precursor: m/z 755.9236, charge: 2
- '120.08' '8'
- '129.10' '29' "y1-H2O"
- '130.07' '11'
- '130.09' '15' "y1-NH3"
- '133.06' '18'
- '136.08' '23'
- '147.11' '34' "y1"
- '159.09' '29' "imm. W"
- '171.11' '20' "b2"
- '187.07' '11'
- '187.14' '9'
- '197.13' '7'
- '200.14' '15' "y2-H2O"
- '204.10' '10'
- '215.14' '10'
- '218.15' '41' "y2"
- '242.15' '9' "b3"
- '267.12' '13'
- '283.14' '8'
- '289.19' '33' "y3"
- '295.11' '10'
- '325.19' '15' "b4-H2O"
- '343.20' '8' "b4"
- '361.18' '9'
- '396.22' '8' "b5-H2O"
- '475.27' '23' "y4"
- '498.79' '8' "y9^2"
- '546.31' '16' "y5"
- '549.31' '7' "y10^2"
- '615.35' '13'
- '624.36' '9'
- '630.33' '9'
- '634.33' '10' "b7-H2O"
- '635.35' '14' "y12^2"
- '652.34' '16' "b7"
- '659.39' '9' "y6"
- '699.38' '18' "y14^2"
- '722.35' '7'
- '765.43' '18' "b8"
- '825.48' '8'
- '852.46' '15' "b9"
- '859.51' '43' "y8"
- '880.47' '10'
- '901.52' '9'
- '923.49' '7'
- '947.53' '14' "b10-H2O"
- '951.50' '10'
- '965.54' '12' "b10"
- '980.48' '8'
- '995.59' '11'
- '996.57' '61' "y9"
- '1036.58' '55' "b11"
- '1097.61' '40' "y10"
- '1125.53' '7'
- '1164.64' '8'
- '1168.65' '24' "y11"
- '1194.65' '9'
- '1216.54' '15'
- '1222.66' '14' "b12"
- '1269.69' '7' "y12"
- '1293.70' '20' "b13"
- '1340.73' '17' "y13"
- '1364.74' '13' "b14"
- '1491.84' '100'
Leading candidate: LGATATHLSLAWAAK 0.99
Chemical formula: C69H111N19O19; Calculated monoisotopic mass: 1509.8304 Da; Precursor mass error: +1.5 ppm; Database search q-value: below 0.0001; Organism: Sordaria macrospora; Measured neutral mass: 1509.833 Da; Residues the ladder does not order: none

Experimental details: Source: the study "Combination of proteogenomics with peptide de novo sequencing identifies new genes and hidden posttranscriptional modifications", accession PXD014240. Taxonomy: Sordaria macrospora. The sample: strain: R19027 (wild type); genotype: wild type; genome: PRJNA391581; material: mycelium; time: 7 days; medium: BMM liquid medium; method: trypsin digestion, pH 8. The digestion used trypsin.